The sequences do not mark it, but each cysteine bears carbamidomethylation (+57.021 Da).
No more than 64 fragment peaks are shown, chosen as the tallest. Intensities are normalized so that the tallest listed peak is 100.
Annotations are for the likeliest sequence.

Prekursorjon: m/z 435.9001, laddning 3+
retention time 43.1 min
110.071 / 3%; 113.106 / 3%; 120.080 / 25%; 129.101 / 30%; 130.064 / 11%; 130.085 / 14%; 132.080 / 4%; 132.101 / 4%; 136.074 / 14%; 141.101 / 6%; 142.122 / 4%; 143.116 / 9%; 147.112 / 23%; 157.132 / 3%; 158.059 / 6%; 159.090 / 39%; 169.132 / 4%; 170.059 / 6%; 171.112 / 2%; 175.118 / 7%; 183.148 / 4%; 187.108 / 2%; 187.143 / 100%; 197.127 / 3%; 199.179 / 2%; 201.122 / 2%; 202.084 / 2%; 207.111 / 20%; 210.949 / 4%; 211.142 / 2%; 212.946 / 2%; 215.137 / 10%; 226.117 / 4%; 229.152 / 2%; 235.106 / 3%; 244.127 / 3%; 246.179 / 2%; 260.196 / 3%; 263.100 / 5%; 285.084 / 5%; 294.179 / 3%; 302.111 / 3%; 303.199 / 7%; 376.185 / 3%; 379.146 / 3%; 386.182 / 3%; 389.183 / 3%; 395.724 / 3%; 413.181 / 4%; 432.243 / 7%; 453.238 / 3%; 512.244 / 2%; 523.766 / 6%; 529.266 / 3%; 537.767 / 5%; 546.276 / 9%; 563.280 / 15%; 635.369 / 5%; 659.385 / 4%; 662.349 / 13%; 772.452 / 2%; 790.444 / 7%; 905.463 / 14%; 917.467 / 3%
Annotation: 147.112 y1 +K; 246.179 y2 +V; 303.199 y3 +G; 432.243 y4 +E; 563.280 y5 +M; 662.349 y6 +V; 790.444 y7 +K; 395.724 y7 2+; 905.463 y8 +D; 453.238 y8 2+; 546.276 y9 2+ +W; 215.137 b2 +TL; 129.101 y1-H2O; 130.085 y1-NH3; 229.152 y2-NH3; 537.767 y9-NH3 2+; 197.127 b2-H2O; 187.143 a2; 244.127 internal DK; 302.111 internal WD; 159.090 W immonium
Top candidate: TLWDKVMEGVK
Confidence in the match: 99%
PTMs: none; Formula: C59H96N14O17S; Calculated mass: 1304.6799 Da; Matched intensity: 59%; Cleavages seen: 9 of 10; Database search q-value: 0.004; Precursor neutral mass: 1304.678 Da; Specificity: one end was not made by the enzyme

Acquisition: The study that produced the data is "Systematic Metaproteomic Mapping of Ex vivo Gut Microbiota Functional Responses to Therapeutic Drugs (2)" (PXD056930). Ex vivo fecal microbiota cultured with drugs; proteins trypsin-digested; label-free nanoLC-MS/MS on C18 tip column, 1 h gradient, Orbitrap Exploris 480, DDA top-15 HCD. Experimental condition: organism: human gut metagenome; material: feces (ex vivo cultured gut microbiota). The proteins underwent trypsin digestion. Which instrument and fragmentation? Orbitrap Exploris 480 and HCD.